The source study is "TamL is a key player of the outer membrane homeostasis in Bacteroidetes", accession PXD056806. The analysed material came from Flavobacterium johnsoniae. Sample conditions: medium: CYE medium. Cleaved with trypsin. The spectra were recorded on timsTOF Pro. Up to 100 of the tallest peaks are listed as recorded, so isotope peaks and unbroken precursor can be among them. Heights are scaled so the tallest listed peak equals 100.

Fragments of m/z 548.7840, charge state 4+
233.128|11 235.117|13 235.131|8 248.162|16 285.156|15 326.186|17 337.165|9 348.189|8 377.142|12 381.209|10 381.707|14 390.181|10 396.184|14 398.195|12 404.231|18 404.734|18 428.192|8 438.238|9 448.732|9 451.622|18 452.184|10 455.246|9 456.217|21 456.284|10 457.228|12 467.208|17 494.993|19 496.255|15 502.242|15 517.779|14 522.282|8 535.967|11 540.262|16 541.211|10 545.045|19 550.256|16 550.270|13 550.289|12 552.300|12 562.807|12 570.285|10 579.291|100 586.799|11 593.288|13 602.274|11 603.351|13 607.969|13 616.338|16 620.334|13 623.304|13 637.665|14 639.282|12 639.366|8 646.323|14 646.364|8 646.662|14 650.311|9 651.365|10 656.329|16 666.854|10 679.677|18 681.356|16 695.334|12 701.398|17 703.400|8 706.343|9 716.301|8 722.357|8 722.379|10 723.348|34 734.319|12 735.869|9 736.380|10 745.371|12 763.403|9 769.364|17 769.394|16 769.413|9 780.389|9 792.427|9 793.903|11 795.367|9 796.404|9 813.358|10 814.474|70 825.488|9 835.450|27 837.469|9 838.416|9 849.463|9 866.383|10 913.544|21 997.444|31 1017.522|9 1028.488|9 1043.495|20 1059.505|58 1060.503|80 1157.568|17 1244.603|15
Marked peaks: 248.162 [y2 +TK]; 769.364 [y7]; 1060.503 [y10 +PGH]; 1157.568 [y11 +P]; 579.291 [y11++]; 1244.603 [y12 +S]; 735.869 [y14++ +IL]; 646.323 [y18+++]; 722.357 [b7]; 835.450 [b8 +I]; 650.311 [y6-H2O]; 1043.495 [y10-NH3]; 570.285 [y11-H2O++]; 467.208 [int(PHTM)]; 646.662 [y18+++ iso1]
Matches:
- GVVPHTMILSPPGHTAFSDTK, 0.90
Modified residues: none
Precursor mass error: -1.2 ppm
Source protein: Glutamate synthase domain-containing protein 2 (SAMN05444388_105155, A0A1M5NX10)
Protein's organism: Flavobacterium johnsoniae
Neutral mass: 2191.107 Da